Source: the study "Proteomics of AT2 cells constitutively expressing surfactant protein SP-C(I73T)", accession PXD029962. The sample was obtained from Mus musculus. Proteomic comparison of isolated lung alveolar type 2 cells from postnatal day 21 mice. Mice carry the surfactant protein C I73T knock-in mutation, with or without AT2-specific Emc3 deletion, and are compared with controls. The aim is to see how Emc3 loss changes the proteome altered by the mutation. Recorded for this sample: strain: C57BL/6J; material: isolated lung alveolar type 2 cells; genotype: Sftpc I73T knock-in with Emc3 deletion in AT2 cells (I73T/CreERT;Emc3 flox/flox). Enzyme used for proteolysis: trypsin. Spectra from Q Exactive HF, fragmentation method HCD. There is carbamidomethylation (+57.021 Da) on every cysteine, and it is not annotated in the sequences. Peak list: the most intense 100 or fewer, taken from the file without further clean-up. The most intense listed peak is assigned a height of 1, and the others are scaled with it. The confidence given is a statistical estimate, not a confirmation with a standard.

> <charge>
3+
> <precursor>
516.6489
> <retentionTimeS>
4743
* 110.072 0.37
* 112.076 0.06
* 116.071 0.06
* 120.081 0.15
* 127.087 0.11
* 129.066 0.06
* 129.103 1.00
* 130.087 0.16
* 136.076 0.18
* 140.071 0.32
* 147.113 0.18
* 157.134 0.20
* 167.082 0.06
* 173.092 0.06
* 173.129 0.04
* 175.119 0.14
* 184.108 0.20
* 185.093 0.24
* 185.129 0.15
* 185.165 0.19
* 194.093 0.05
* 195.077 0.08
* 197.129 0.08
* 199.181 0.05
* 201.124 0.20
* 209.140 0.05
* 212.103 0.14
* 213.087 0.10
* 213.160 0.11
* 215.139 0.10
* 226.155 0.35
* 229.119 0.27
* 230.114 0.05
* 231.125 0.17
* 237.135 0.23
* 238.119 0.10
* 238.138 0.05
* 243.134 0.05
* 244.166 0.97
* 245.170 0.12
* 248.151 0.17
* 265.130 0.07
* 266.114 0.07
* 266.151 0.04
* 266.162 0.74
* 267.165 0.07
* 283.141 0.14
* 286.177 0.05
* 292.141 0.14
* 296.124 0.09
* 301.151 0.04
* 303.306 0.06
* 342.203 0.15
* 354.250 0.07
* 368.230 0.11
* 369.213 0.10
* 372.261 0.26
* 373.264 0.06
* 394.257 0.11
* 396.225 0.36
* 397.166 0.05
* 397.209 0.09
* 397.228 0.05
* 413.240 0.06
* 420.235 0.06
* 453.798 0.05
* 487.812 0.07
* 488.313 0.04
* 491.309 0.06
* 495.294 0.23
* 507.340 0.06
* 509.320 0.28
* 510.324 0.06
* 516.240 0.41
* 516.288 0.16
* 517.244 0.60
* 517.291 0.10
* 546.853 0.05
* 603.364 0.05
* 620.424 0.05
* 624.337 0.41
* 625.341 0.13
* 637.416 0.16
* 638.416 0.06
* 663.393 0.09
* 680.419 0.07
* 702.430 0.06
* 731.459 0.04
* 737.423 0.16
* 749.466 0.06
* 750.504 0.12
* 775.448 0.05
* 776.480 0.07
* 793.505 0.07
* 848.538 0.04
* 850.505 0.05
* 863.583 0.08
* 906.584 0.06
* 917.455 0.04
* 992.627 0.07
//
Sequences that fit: {"QTALVELLK(carb)HKPK": "90%"}
Formula: C70H122N20O19 | Theoretical neutral mass: 1546.9195 Da | Precursor error: +3.5 ppm | Intensity explained: 45% | Bond coverage: 9 of 12 | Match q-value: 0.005 | Protein's organism: Bos taurus | Neutral mass: 1546.925 Da | Residues the ladder does not order: Q1-T2, L4-E6
Peak labels: imm(H) 110.072 | y1-H2O 129.103 | y1-NH3 130.087 | y1 147.113 | b2-H2O 212.103 | b2-NH3 213.087 | y2-H2O 226.155 | b2 230.114 | y2 244.166 | y2 isotope 245.170 | b3-H2O 283.141 | internal TAL 286.177 | b3 301.151 | internal LVE 342.203 | y3-H2O 354.250 | y3 372.261 | y3 isotope 373.264 | b4-H2O 396.225 | b4-NH3 397.209 | b4-H2O isotope 397.228 | internal ALVE 413.240 | y7^2 453.798 | y4-H2O 491.309 | b5-H2O 495.294 | y4 509.320 | y4 isotope 510.324 | b6-H2O 624.337 | b6-H2O isotope 625.341 | y5-NH3 663.393 | y5 680.419 | b7-H2O 737.423 | y6-NH3 776.480 | y6 793.505 | b8-H2O 850.505 | y7 906.584